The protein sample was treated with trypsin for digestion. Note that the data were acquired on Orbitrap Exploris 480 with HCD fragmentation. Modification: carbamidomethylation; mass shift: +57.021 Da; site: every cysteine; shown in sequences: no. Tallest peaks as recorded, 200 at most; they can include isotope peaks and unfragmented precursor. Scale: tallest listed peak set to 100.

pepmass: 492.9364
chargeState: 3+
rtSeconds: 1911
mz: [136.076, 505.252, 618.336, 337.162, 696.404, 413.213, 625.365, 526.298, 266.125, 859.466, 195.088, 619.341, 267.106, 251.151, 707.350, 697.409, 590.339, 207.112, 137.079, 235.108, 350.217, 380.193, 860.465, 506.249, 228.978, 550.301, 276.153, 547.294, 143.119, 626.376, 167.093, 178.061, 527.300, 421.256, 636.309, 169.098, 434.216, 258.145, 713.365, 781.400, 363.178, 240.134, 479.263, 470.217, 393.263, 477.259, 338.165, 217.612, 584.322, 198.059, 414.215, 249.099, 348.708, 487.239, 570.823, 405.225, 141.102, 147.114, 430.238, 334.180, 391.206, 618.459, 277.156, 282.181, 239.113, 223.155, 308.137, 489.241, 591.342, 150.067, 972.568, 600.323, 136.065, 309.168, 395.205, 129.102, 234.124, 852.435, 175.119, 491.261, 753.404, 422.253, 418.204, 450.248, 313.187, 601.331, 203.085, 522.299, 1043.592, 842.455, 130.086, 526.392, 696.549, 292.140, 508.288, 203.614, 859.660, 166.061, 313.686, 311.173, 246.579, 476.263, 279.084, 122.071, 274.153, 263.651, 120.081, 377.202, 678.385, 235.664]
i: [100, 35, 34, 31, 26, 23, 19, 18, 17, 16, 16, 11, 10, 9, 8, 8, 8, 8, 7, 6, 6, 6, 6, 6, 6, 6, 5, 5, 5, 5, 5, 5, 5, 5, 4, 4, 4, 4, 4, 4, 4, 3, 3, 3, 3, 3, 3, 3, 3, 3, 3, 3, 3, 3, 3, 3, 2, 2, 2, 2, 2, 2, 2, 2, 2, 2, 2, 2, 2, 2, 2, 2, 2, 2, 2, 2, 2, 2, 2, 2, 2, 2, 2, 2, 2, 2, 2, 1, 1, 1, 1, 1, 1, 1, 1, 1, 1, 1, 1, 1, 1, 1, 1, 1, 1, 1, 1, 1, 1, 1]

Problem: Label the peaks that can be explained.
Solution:
mz,ion
129.10,y1-18
130.09,y1-17
136.08,immonium Y
137.08,immonium Y 13C
141.10,AP-28 internal
147.11,y1
167.09,a2
169.10,AP internal
195.09,b2
207.11,y3^2
217.61,b5^2
223.16,LH-28 internal
235.11,YA internal
240.13,AAP internal
251.15,LH internal
258.15,y2-18
263.65,y4^2
266.13,b3
276.15,y2
277.16,LY internal
282.18,PAL internal
309.17,a4
311.17,AAPA internal
313.19,y5^2
337.16,b4
338.17,b4 13C
348.71,y6^2
350.22,VLH internal
380.19,LHE internal
391.21,b8^2
395.21,y3-18
413.21,y3
414.22,y3 13C
421.26,AVLH internal
430.24,y7^2
434.22,b5
476.26,b10^2
477.26,a6
479.26,VLHE internal
487.24,b6-18
505.25,b6
508.29,y4-18
522.30,y9^2
526.30,y4
527.30,y4 13C
570.82,y10^2
590.34,a7
591.34,a7 13C
600.32,b7-18
601.33,b7-18 13C
618.34,b7
619.34,b7 13C
625.37,y5
678.39,y6-18
696.40,y6
697.41,y6 13C
753.40,a8
781.40,b8
852.44,b9
859.47,y7
860.47,y7 13C
1043.59,y9

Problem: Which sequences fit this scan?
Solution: GHAAPALYAVLHEK
Assignment confidence: 99%
Could also be: none found
Apparently also in the isolation window: M(+15.99)MAFAGADR, 2+, precursor 493.21. Ions: y1 175.12, b2 279.08, y4 418.20, y5 489.24, y6 636.31, y7 707.35